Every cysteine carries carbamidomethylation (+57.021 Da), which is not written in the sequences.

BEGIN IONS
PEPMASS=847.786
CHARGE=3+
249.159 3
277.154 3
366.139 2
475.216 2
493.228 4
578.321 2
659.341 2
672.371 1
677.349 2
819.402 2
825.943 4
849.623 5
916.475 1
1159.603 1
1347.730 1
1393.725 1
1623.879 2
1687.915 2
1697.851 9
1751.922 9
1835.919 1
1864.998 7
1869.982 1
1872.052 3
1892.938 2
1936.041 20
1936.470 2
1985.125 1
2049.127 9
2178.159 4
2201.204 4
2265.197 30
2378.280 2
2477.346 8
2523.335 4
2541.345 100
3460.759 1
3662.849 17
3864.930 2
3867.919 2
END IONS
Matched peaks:
- 672.371: y6
- 819.402: y7 +M[Oxidation]
- 1159.603: y10 +QIV
- 1393.725: y12 +PH
- 825.943: y14 2+ +TR
- 1751.922: y15 +T
- 1864.998: y16 +I
- 1936.041: y17 +A
- 2049.127: y18 +I
- 2178.159: y19 +E
- 2265.197: y20 +S
- 2378.280: y21 +I
- 277.154: b2 +YI
- 493.228: b4 +SE
- 677.349: b6 +IA
- 1623.879: b14
- 1869.982: b16 +VM[Oxidation]
- 1687.915: y15-CH4SO
- 1872.052: y17-CH4SO
- 1985.125: y18-CH4SO
- 2201.204: y20-CH4SO
- 475.216: b4-H2O
- 659.341: b6-H2O
- 249.159: a2
- 2541.345: precursor
Peptide candidates:
#1 YISEIAITTRPHQIVM[Oxidation]PSAIER (very high, 99%)
Modifications: oxidation on M16
Formula: C112H185N31O34S
Calculated mass: 2540.3421 Da
Share of listed intensity explained: 79%
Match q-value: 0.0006
From protein: Ubiquitin carboxyl-terminal hydrolase 9X (Usp9x, P70398)
Location: 1968-1989
Organism: Mus musculus
Order not fixed by the main ion series: T9-R10, P11-H12, Q13-I14, P17-R22

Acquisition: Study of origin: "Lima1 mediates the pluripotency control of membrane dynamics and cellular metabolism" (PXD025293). The analysed material came from Mus musculus. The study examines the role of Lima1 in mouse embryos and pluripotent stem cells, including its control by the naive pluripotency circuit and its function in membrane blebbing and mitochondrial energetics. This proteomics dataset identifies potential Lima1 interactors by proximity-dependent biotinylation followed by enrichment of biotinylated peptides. Conditions of this sample: treatment: proximity-dependent biotinylation of Lima1 interactors; extract: anti-biotin antibody enrichment of biotinylated peptides. Proteins were subjected to digestion with trypsin. MS instrument: timsTOF Pro. Fragments with a clear isotope pattern were recalculated as singly charged ions.